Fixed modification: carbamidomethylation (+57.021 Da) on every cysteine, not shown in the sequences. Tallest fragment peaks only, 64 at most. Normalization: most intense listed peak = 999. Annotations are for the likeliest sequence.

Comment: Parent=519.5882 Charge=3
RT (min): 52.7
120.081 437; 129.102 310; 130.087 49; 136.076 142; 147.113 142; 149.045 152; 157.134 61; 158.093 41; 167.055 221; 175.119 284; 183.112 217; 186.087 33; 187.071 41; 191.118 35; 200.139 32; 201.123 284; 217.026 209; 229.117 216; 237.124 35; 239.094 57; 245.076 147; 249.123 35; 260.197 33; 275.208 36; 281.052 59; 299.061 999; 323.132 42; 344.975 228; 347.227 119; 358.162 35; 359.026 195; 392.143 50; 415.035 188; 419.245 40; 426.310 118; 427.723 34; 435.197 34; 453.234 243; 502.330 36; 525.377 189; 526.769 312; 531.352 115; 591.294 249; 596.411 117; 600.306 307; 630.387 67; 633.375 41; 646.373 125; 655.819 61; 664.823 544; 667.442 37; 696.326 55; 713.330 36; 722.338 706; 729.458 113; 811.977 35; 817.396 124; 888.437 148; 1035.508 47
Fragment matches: y1 +R (175.12), y5 (591.29), y8^2 +ASR (453.23), y9^2 +F (526.77), y10^2 +F (600.31), y11^2 +E (664.82), y12^2 +D (722.34), b2 +LD (229.12), b3 +E (358.16), y1-17 (158.09), y7-17 (817.40), y8-17 (888.44), y9-17 (1035.51), y11-18^2 (655.82), y12-18^2 (713.33), a2 (201.12), internal DE (245.08), internal DEF (392.14), immonium F (120.08)
Rank 1: LDEFFASRPTSMR
ID confidence: 99%
Formula: C68H105N19O21S
Mass error: -1.6 ppm
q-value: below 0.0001
Organism: Streptococcus mutans
Observed mass: 1555.743 Da
Residues whose order the peaks leave open: A6-R8, P9-M12
Another precursor seems to contribute: KALIVAANQDALSLK, 3+, precursor 518.98. Ions: y1 (147.11), b2 (200.14), y2 (260.20), y3 (347.23), b4 (426.31), b5 (525.38), y5 (531.35), b6 (596.41), y6 (646.37)

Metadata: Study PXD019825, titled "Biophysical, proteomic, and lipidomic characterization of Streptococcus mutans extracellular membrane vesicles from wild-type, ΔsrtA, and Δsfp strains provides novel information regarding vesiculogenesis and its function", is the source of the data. The biological source of the sample is Streptococcus mutans serotype C. Conditions of this sample: material: cytoplasmic membrane; medium: Terleckyj defined medium; genotype: srtA deletion. Digest: trypsin. Data were collected on Q Exactive HF.